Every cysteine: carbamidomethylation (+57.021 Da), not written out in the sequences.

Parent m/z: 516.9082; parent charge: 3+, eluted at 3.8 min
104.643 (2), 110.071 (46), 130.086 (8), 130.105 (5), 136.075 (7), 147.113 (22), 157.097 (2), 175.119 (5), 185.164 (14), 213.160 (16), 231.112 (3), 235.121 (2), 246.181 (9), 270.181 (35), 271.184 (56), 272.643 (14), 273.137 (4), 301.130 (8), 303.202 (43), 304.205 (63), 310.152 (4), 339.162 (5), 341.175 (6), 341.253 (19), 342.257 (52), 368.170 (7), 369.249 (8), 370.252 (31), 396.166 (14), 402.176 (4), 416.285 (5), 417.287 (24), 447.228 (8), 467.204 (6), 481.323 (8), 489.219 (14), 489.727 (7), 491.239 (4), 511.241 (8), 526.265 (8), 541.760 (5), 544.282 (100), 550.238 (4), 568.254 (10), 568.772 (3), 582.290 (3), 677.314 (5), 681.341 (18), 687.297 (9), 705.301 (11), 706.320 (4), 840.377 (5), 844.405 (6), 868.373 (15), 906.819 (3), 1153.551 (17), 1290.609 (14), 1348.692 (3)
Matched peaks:
* 175.12 = y1
* 447.23 = y4
* 544.28 = y5
* 272.64 = y5++
* 681.34 = y6
* 341.18 = y6++
* 844.41 = y7
* 491.24 = y8++
* 541.76 = y9++
* 1153.55 = y10
* 1290.61 = y11
* 396.17 = b3
* 467.20 = b4
* 568.25 = b5
* 868.37 = b7
* 550.24 = b5-H2O
* 687.30 = b6-H2O
* 231.11 = a2
* 368.17 = a3
* 840.38 = a7
* 235.12 = internal HP
* 273.14 = internal HY-CO
* 301.13 = internal HY
* 310.15 = internal HAT
* 402.18 = internal THY
* 110.07 = imm(H)
* 136.08 = imm(Y)
Candidate: [Gln->pyro-Glu]-QFHATHYHPSNAR
Confidence: 99%
Mods: cyclisation to pyroglutamate on the N-terminus; Backbone bonds with an ion: 9 of 12; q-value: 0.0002; Precursor neutral mass: 1547.703 Da; Residues whose order the peaks leave open: Q1-F2, S10-A12

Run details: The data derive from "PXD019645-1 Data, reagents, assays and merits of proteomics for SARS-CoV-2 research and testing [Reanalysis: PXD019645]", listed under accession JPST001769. Proteolysis was carried out with trypsin. The data come from Orbitrap Fusion Lumos.